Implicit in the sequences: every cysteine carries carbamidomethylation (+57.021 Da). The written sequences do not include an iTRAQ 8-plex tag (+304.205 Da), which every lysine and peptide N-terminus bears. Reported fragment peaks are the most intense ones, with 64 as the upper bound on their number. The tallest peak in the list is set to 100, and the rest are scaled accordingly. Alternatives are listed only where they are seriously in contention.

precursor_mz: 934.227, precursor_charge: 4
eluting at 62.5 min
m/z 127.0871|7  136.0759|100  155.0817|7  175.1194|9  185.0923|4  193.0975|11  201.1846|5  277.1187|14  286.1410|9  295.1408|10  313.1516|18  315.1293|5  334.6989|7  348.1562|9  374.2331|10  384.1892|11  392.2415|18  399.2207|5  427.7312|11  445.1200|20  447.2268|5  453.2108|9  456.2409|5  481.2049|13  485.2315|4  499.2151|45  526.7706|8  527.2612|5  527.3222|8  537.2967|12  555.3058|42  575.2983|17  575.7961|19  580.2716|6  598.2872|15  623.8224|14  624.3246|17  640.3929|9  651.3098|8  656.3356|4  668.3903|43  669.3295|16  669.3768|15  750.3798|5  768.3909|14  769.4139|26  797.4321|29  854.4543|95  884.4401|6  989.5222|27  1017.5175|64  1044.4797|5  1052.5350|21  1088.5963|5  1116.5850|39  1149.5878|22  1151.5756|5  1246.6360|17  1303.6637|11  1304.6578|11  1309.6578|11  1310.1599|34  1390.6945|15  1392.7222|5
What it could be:
- SYIEGYVPSQADVAVFEAISGPPPADLCHALR (0.99)
Calculated mass: 3732.8765 Da
Intensity explained: 83%
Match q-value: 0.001
Protein: Elongation factor 1-beta (Eef1b2, A6IPG1)
Measured neutral mass: 3732.879 Da
Stretches of unproven order: P8-I19, P24-A25, C28-L31
Fragment matches:
175.12	y(1)
656.34	y(5)
769.41	y(6)
884.44	y(7)
1052.54	y(9)
526.77	y(9)^2
1149.59	y(10)
575.30	y(10)^2
1246.64	y(11)
623.82	y(11)^2
1303.66	y(12)
1390.69	y(13)
1309.66	y(25)^2
392.24	b(1)
555.31	b(2)
668.39	b(3)
797.43	b(4)
854.45	b(5)
1017.52	b(6)
1116.59	b(7)
537.30	b(2)-H2O
527.32	a(2)
640.39	a(3)
989.52	a(6)
1088.60	a(7)
127.09	int(GP-CO)
155.08	int(GP)
185.09	int(PS)
277.12	int(FE)
286.14	int(ADV)
295.14	int(PSQ-H2O)
313.15	int(PSQ)
315.13	int(QAD)
348.16	int(FEA)
384.19	int(PSQA)
447.23	int(YVPS)
499.22	int(PSQAD)
598.29	int(PSQADV)
136.08	Imm-Y
575.80	y(10)^2 13C
624.32	y(11)^2 13C
1304.66	y(12) 13C
1310.16	y(25)^2 13C

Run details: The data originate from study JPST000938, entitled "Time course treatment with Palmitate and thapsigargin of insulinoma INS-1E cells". The origin of the sample is Rattus rattus. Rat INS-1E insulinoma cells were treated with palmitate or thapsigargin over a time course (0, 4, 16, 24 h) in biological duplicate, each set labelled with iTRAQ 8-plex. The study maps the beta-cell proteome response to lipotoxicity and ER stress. The enzyme used for digestion was trypsin. How were the spectra acquired? On LTQ Orbitrap Velos, using HCD.